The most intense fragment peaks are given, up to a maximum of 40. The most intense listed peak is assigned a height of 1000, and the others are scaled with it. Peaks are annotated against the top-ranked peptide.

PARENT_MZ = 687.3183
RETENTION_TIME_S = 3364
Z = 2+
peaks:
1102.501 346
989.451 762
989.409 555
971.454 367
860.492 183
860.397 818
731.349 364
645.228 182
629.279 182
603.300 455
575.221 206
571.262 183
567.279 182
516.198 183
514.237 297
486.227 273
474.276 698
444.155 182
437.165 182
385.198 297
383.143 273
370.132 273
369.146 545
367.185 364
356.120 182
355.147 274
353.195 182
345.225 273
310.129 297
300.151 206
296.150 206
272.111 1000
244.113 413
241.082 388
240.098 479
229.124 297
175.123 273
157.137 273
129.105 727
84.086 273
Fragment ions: a2 = 244.11; b2 = 272.11; y3 = 345.23; b3-H2O = 367.19; b3 = 385.20; y4 = 474.28; y8-H2O 2+ = 486.23; b4 = 514.24; int EEQE = 516.20; y5 = 603.30; y7 = 860.40; y8-H2O = 971.45; y8 = 989.45
Top hit: C(+39.99)KIEEQEEVAR
Posterior probability: 65%

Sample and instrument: Experimental condition: organism: Helicobacter pylori. Digested with trypsin.